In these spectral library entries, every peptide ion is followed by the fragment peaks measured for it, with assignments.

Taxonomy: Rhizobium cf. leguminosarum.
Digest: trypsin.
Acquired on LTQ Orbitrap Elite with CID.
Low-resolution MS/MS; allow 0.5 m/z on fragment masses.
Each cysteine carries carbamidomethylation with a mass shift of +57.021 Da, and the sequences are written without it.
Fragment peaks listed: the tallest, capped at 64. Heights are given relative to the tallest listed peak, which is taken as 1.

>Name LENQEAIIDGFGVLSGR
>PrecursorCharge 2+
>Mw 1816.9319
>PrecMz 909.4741
MZ RelativeIntensity assignment
1074.35 1.00
1074.90 0.63
792.36 0.44 y8
1020.46 0.40 y10
1133.55 0.17 y11
805.99 0.16
1204.64 0.16 y12
588.16 0.16 y6
822.86 0.14
750.13 0.14
781.21 0.13 b7-NH3
891.28 0.13
1085.54 0.12
1087.41 0.12
822.35 0.12
798.34 0.11 b7
1086.54 0.11
886.75 0.11
793.28 0.10 y8 isotope
1186.54 0.10 y12-H2O
890.81 0.09
1185.56 0.09
432.10 0.09 y4
794.28 0.09
1026.39 0.09 b9
1184.64 0.08
1113.39 0.08
984.46 0.08
891.74 0.08
614.03 0.08
749.71 0.08
878.05 0.08
1077.92 0.07
1333.62 0.07 y13
1113.94 0.07
1021.52 0.07 y10 isotope
823.36 0.07
1386.62 0.07 b13
1149.89 0.07
1126.55 0.06
1257.57 0.06
985.48 0.06
894.45 0.06 b8-NH3
880.26 0.06
1499.69 0.06 b14
899.85 0.06
682.20 0.06
1112.97 0.06
1084.47 0.06
668.18 0.05 b6-NH3
1586.57 0.05
780.17 0.05
890.36 0.05 y9-NH3
1013.87 0.05
788.27 0.05 y15++
750.75 0.05
892.26 0.05
1120.40 0.05
1107.11 0.05
1068.69 0.05
531.31 0.05 y5
814.19 0.05
815.28 0.05
887.43 0.05
ID confidence: almost certain

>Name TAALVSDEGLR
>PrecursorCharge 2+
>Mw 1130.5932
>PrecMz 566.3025
MZ RelativeIntensity assignment
480.66 1.00 y9++
676.33 0.69 y6
775.35 0.55 y7
557.30 0.27 precursor-H2O++
456.16 0.26 b5
750.33 0.20
357.08 0.20 b4
301.03 0.18
959.52 0.18 y9
888.43 0.16 y8
831.35 0.15
243.91 0.15 b3
589.19 0.14 y5
438.16 0.11 b5-H2O
556.67 0.09
677.20 0.09 y6 isotope
444.10 0.09
548.26 0.09
960.46 0.08 y9 isotope
329.03 0.07 a4
543.20 0.07 b6
288.02 0.07 y2
663.33 0.07
548.74 0.07
339.02 0.06
354.04 0.06
444.59 0.06
445.04 0.06
539.88 0.05
382.16 0.05
779.27 0.05
452.09 0.05
908.52 0.05
516.68 0.05
776.23 0.05 y7 isotope
428.16 0.05
889.42 0.04 y8 isotope
525.17 0.04 b6-H2O
558.19 0.04
884.37 0.04
549.17 0.04
345.16 0.04 y3
474.18 0.04 y4
172.85 0.04 b2
921.22 0.04
551.19 0.04
174.90 0.04 y1
469.01 0.03
883.44 0.03
473.12 0.03
787.34 0.03 b8
813.36 0.03
957.54 0.03 b10
426.59 0.03
745.20 0.03
504.50 0.03
582.10 0.03
832.14 0.03
429.14 0.03
890.44 0.03
658.32 0.03
411.16 0.03
343.16 0.03
887.36 0.03
ID confidence: almost certain

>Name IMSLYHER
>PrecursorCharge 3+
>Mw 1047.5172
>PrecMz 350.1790
MZ RelativeIntensity assignment
402.54 1.00 y6++
468.04 0.60 y7++
403.00 0.42
468.51 0.32
216.87 0.15 a2
459.03 0.12 y7-H2O++
244.87 0.08 b2
168.92 0.08
459.52 0.06
344.01 0.05 precursor-H2O+++
302.44 0.03 y4++
604.17 0.02 y4
439.02 0.02
341.02 0.02
515.16 0.02
200.90 0.02
423.02 0.01
340.58 0.01
332.00 0.01
393.66 0.01
232.94 0.01
217.88 0.01
441.05 0.01
498.19 0.01
359.10 0.01
ID confidence: almost certain

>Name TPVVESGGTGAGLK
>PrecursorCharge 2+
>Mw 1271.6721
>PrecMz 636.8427
MZ RelativeIntensity assignment
876.37 1.00 y10
975.46 0.65 y11
747.37 0.63 y9
877.38 0.46 y10 isotope
586.25 0.36 y13++
298.02 0.28 b3
660.34 0.28 y8
976.46 0.25 y11 isotope
397.11 0.24 b4
627.77 0.23 precursor-H2O++
748.36 0.23 y9 isotope
526.18 0.22 b5
586.69 0.18
1074.49 0.16 y12
603.27 0.14 y7
613.21 0.12 b6
1075.57 0.11 y12 isotope
619.22 0.10
628.19 0.10
661.28 0.09 y8 isotope
537.63 0.09 y12++
577.14 0.09
508.25 0.08 b5-H2O
280.01 0.08 b3-H2O
858.43 0.08 y10-H2O
369.04 0.07
296.09 0.06
1126.46 0.06 b13
445.19 0.05 y5
317.10 0.05 y3
198.93 0.05 b2
538.11 0.05
398.16 0.05 b4 isotope
595.26 0.04 b6-H2O
406.09 0.04
388.12 0.04 y4
425.22 0.04
379.04 0.04
299.00 0.04
527.10 0.04 b5 isotope
604.22 0.04 y7 isotope
295.07 0.03
196.91 0.03
498.23 0.03 a5
810.43 0.03 b9-H2O
546.25 0.03 y6
652.28 0.03 b7-H2O
614.12 0.03 b6 isotope
938.48 0.03 b11-H2O
407.18 0.03
568.19 0.03
297.07 0.03
1108.44 0.03 b13-H2O
619.62 0.03
519.74 0.03
421.10 0.02
957.43 0.02 y11-H2O
233.91 0.02
528.68 0.02
352.96 0.02
859.56 0.02 y10-H2O isotope
627.36 0.02
424.01 0.02
618.69 0.02
ID confidence: almost certain

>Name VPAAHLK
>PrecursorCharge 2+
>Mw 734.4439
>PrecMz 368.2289
MZ RelativeIntensity assignment
318.59 1.00 y6++
539.22 0.21 y5
636.34 0.15 y6
359.14 0.09 precursor-H2O++
196.97 0.05 b2
637.28 0.05 y6 isotope
168.92 0.05 a2
540.20 0.05 y5 isotope
309.53 0.04
359.50 0.04
589.28 0.03 b6
270.01 0.02
468.20 0.02
476.15 0.01 b5
289.82 0.01
260.04 0.01
607.28 0.01
ID confidence: almost certain